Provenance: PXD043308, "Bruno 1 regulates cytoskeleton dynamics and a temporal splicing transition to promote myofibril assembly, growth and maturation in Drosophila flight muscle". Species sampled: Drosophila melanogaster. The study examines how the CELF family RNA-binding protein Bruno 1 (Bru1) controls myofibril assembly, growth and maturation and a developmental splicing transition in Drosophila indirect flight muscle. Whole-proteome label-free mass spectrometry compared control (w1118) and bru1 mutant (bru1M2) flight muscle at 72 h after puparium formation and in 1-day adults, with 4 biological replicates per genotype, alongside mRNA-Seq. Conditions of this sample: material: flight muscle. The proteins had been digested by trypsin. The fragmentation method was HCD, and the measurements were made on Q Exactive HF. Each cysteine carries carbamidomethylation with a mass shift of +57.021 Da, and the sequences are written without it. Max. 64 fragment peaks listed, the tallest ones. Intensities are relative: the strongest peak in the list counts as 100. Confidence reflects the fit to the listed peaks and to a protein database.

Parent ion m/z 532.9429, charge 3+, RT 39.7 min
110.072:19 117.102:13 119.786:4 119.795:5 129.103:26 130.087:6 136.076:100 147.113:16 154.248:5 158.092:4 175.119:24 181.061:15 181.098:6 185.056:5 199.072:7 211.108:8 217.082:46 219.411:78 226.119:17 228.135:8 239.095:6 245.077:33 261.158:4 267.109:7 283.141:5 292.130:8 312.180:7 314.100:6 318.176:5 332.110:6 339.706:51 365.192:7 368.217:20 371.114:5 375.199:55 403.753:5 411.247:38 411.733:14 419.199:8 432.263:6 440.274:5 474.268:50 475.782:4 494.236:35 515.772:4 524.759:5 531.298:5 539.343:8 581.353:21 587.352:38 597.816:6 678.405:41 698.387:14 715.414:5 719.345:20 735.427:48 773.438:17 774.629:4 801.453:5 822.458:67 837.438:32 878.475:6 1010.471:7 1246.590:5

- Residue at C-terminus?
  Lysine, symbol K.

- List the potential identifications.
  INHEPQYQIVGGNK (99%)

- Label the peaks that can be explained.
  imm. H	110.072
y1-18	129.103
y1-17	130.087
imm. Y	136.076
y1	147.113
b2-17	211.108
b2	228.135
y2	261.158
y3	318.176
b3	365.192
y4	375.199
y5	474.268
b4	494.236
y6	587.352
y7-17	698.387
y7	715.414
b6	719.345
y8	878.475
b8	1010.471

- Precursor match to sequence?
  The calculated m/z equals 532.9425; accordingly, the error equals +0.8 ppm.

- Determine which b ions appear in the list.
  b2, b3, b4, b6 and b8.